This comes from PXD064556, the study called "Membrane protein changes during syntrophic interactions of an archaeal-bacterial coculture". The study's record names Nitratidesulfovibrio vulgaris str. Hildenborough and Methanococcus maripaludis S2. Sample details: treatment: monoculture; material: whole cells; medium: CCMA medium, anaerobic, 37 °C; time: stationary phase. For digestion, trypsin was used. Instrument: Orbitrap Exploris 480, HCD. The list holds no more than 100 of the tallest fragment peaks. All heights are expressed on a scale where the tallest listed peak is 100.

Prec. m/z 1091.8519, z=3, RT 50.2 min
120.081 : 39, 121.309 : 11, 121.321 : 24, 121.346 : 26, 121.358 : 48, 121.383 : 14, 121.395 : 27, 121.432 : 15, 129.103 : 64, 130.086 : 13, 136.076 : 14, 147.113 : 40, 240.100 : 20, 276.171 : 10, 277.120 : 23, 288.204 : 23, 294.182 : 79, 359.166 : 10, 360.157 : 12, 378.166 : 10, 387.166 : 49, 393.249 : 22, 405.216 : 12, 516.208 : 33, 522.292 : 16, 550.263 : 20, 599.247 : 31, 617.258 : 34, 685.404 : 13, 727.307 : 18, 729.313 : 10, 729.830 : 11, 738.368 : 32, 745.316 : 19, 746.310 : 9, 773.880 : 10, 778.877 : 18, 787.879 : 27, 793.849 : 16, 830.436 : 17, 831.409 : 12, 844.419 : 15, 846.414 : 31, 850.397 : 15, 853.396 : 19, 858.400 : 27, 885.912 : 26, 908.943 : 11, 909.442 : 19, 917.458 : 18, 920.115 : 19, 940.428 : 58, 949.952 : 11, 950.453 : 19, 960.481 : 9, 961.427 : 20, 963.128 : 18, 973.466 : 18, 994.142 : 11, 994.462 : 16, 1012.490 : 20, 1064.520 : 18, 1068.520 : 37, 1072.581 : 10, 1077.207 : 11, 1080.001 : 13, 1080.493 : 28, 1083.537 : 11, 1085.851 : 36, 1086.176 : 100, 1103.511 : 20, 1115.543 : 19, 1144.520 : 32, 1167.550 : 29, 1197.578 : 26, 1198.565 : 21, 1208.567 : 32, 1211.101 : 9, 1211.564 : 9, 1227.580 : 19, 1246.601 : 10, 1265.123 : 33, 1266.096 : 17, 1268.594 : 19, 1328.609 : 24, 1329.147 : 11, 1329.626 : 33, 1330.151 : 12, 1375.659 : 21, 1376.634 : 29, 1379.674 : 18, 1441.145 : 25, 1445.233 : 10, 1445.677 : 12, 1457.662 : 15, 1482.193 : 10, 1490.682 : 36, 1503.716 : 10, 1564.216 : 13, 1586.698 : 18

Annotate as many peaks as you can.
imm F at 120.081; y1-H2O at 129.103; y1-NH3 at 130.086; y1 at 147.113; b2 at 240.100; y2-H2O at 276.171; int(FE) at 277.120; y2 at 294.182; a3 at 359.166; int(FET-H2O) at 360.157; int(FET) at 378.166; b3 at 387.166; y3 at 393.249; b4 at 516.208; y4 at 522.292; b5-H2O at 599.247; b5 at 617.258; b6-H2O at 727.307; y6 at 738.368; b6 at 745.316; b13-H2O 2+ at 778.877; b13 2+ at 787.879; y13 2+ at 793.849; b14 2+ at 844.419; y14 2+ at 850.397; y7 at 853.396; b7 at 858.400; y15 2+ at 885.912; b15 2+ at 908.943; b15 2+ M+1 at 909.442; y8 at 940.428; y16 2+ at 949.952; y16 2+ M+1 at 950.453; y24 3+ at 963.128; b16 2+ at 973.466; y9 at 1068.520; y18 2+ at 1080.001; y18 2+ M+1 at 1080.493; parent-H2O 3+ at 1085.851; parent-NH3 3+ at 1086.176; b18 2+ at 1103.511; b9 at 1115.543; y19 2+ at 1144.520; b19 2+ at 1167.550; y10 at 1197.578; y20 2+ at 1208.567; b10 at 1246.601; y21 2+ at 1265.123; b21 2+ at 1268.594; y11 at 1328.609; y22 2+ at 1329.147; b23 2+ at 1376.634; y23 2+ at 1379.674; b24 2+ at 1441.145; y12 at 1457.662; b25 2+ at 1490.682; b12 at 1503.716; b26 2+ at 1564.216; y13 at 1586.698

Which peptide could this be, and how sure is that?
(pyro)-QQFETQLKEMEKAIEEMEKSDSEEVFK [high]